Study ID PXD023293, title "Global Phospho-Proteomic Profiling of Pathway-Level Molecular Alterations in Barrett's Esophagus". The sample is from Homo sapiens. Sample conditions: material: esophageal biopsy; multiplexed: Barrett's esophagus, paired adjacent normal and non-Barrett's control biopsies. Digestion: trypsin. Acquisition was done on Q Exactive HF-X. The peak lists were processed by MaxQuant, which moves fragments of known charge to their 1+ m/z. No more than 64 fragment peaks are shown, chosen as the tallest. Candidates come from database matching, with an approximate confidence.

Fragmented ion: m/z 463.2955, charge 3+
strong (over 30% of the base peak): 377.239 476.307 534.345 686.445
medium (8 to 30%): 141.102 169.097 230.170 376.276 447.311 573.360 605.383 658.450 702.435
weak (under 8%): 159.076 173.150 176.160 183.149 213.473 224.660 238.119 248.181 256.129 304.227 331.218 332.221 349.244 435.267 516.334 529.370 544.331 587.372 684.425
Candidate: (tmt)-FVPLPASAK(tmt)
ID confidence: 99%
Other possibilities: none
Molecular formula: C61[13C]8H112N12[15N]2O15 | Calculated mass: 1386.8641 Da | Precursor error: +0.4 ppm | Intensity explained: 93% | Cleavages seen: 8 of 8 | Protein match: Tapasin (TAPBP, O15533) | Location: 96-104 | Taxon: Homo sapiens | Observed mass: 1386.865 Da
Ions assigned:
m/z 141.102: internal PA-CO
m/z 159.076: internal AS
m/z 169.097: internal PA
m/z 230.170: intact tag
m/z 238.119: internal PAS-H2O
m/z 256.129: internal PAS
m/z 349.244: a1
m/z 376.276: y1
m/z 377.239: b1
m/z 447.311: y2
m/z 476.307: b2
m/z 516.334: y3-H2O
m/z 534.345: y3
m/z 573.360: b3
m/z 587.372: y4-H2O
m/z 605.383: y4
m/z 658.450: a4
m/z 684.425: y5-H2O
m/z 686.445: b4
m/z 702.435: y5